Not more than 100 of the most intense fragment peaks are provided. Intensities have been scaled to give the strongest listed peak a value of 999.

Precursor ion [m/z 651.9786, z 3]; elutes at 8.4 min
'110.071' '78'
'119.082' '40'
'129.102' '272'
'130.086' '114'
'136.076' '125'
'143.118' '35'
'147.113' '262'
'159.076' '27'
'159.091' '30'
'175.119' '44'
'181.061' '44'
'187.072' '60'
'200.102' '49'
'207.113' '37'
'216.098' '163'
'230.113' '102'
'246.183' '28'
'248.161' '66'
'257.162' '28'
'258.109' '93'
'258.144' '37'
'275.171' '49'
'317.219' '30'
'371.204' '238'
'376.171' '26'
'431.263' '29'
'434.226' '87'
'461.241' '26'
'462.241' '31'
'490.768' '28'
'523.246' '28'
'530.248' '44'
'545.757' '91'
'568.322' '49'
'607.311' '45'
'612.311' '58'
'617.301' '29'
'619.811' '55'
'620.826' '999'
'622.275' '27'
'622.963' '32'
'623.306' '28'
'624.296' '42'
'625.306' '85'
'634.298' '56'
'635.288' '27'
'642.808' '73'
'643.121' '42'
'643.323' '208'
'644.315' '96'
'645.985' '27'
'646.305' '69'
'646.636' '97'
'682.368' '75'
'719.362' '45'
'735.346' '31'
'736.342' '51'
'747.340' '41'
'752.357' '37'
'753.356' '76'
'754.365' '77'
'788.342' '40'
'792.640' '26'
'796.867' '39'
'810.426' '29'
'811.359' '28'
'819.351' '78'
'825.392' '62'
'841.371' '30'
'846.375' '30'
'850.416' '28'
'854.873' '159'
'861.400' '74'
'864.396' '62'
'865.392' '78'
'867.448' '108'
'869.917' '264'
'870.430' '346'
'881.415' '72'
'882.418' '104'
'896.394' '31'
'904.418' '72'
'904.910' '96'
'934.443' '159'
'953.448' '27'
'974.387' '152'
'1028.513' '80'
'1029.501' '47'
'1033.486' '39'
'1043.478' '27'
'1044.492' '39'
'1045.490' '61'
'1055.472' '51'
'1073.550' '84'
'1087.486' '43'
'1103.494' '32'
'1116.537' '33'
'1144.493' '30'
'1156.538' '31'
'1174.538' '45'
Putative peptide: SQWDRDEGLGQNHNAVK
ID confidence: 0.99
Alternatives: none found
Modified residues: none | Elemental formula: C81H124N28O29 | Precursor mass error: +2.6 ppm | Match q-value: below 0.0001 | Order taken from the database: W3-D4, R5-D6, E7-G8
What each peak is: 110.071: imm H, 129.102: y1-H2O, 130.086: y1-NH3, 147.113: y1, 159.091: imm W, 216.098: b2, 246.183: y2, 317.219: y3, 431.263: y4, 434.226: y8^2+, 490.768: y9^2+, 568.322: y5, 622.963: y16^3+, 645.985: precursor-H2O^3+, 646.305: precursor-NH3^3+, 646.636: precursor-NH3^3+ M+1, 682.368: y6, 719.362: y13^2+, 788.342: b6, 810.426: y7, 819.351: b14^2+, 846.375: b15-NH3^2+, 850.416: y8-NH3, 854.873: b15^2+, 861.400: y15-NH3^2+, 867.448: y8, 869.917: y15^2+, 904.418: b16^2+, 974.387: b8, 1087.486: b9, 1144.493: b10

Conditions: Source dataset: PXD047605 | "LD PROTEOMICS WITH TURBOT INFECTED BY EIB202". Sample from Scophthalmus maximus. Digestion protease: trypsin. Precursors were fragmented using HCD; instrument: Q Exactive HF.